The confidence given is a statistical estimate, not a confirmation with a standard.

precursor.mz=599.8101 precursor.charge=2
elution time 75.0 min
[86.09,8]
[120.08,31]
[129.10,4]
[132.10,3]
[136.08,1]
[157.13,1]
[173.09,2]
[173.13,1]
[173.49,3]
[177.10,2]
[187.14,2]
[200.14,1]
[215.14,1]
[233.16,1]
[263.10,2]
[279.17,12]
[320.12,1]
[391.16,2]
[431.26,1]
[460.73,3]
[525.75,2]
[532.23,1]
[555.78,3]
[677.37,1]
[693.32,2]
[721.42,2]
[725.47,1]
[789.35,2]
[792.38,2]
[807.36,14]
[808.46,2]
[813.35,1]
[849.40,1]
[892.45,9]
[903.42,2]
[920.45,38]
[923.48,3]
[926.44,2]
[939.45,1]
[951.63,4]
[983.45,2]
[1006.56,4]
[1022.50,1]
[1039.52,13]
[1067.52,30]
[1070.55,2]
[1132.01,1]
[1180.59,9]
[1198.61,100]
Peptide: AGFDSSKNIFL
Conf.: 0.99
Monoisotopic mass: 1197.6030 Da
Precursor mass error: +2.2 ppm
Matched intensity: 84%
Bonds covered: 8 of 10
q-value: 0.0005
Measured neutral mass: 1197.606 Da
Fragment assignments: 1198.61 -> precursor, 920.45 -> b9, 120.08 -> F immonium, 1067.52 -> b10, 807.36 -> b8, 1039.52 -> a10, 279.17 -> y2, 892.45 -> a9, 86.09 -> L/I immonium, 132.10 -> y1, 923.48 -> y8, 555.78 -> y10-NH3^2, 460.73 -> b9^2, 391.16 -> b4, 808.46 -> y7, 789.35 -> b8-H2O, 1070.55 -> y9, 693.32 -> b7, 263.10 -> internal FD, 525.75 -> b10-NH3^2, 721.42 -> y6, 903.42 -> b9-NH3, 320.12 -> internal GFD

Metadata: Origin (species): Homo sapiens. Conditions of this sample: run type: fraction series; strain: SK-N-MC expressing HLA-A*02:01; material: cells; health: Ewing sarcoma; treatment: untreated; extract: HLA class I peptides (bb7.2 immunoprecipitation); fraction: 7. Digestion: none; peptides measured without protease treatment. Mass spectrometer used: Orbitrap Fusion.